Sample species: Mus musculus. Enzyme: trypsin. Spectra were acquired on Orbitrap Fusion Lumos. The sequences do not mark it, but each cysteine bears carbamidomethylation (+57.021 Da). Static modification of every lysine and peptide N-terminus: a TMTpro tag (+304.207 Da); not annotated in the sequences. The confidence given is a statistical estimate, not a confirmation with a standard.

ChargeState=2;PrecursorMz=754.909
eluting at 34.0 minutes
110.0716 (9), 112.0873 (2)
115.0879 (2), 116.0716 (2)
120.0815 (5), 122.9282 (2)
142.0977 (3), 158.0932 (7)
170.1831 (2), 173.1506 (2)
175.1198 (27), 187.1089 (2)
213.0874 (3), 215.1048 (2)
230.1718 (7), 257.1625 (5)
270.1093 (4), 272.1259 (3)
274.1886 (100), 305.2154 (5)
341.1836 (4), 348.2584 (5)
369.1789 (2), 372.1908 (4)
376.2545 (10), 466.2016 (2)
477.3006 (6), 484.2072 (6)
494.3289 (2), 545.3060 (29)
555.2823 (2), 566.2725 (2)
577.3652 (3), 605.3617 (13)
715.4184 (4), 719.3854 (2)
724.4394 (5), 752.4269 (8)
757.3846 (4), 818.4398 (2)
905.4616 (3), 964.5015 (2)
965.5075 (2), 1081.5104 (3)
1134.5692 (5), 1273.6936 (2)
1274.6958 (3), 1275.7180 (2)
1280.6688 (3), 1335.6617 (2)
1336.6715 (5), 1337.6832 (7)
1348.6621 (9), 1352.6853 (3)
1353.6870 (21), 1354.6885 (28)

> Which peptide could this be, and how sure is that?
ATQFPDGVDVR (0.99)

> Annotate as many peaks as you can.
274.1886 y2, 545.3060 y5, 175.1198 y1, 605.3617 b3, 376.2545 b1, 752.4269 b4, 158.0932 y1-NH3, 477.3006 b2, 484.2072 PDGVD internal, 305.2154 intact tag, 257.1625 y2-NH3, 348.2584 a1, 120.0815 imm F, 270.1093 PDG internal, 757.3846 y7, 372.1908 y3-NH3, 577.3652 a3, 213.0874 PD internal, 272.1259 DGV internal, 965.5075 b6 isotope, 369.1789 PDGV internal, 187.1089 VD-CO internal, 964.5015 b6, 215.1048 VD internal, 112.0873 imm R-NH3

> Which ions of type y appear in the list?
y1, y2, y5 and y7.

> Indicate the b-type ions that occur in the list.
b1, b2, b3, b4 and b6.

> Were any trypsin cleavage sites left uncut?
No, none.

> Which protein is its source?
Lysosomal phospholipase A and acyltransferase (Pla2g15, Q8VEB4), residues 104 to 114.